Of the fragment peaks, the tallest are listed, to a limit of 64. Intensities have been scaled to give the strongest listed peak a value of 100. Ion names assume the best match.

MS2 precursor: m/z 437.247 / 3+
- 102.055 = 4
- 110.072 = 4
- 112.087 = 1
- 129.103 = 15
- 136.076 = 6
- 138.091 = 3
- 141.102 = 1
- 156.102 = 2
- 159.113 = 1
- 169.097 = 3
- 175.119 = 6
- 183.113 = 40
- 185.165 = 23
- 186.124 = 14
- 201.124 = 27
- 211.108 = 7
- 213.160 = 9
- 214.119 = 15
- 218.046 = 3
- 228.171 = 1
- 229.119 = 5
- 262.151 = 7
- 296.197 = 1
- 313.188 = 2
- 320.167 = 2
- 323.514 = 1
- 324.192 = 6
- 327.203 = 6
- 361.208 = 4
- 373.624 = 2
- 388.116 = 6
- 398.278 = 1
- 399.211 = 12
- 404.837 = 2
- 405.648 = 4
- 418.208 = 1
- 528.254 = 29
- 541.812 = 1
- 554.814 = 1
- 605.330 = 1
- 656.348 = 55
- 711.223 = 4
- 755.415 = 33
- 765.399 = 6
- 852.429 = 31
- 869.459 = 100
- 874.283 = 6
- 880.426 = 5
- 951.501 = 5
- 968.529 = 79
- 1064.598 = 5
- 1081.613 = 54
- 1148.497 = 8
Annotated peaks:
mz,ion
175.12,y1 +R
262.15,y2 +S
399.21,y3 +H
528.25,y4 +E
656.35,y5 +K
755.42,y6 +V
869.46,y7 +N
968.53,y8 +V
323.51,y8³⁺
1081.61,y9 +L
361.21,y9³⁺
229.12,b2 +EV
320.17,y5-NH3²⁺
852.43,y7-NH3
951.50,y8-NH3
211.11,b2-H2O
324.19,b3-H2O
102.06,a1
201.12,a2
185.17,internal VL-CO
186.12,internal VN-CO
213.16,internal VL
214.12,internal VN
228.17,internal VK
313.19,internal VNV
327.20,internal LVN
110.07,immonium H
112.09,immonium R-NH3
Rank 1: EVLVNVKEHSR (confidence 0.99)
Mods: none
Calculated monoisotopic mass: 1308.7150 Da
Matched intensity: 81%
Backbone bonds with an ion: 9 of 10
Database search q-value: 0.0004
Source protein: Eukaryotic translation initiation factor 3 subunit I (EIF3I, Q13347)
Species: Homo sapiens

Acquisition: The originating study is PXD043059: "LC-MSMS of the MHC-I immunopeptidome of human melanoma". The analysed material came from Homo sapiens. Take into account that no protease digestion was applied to these peptides. Data acquired on orbitrap.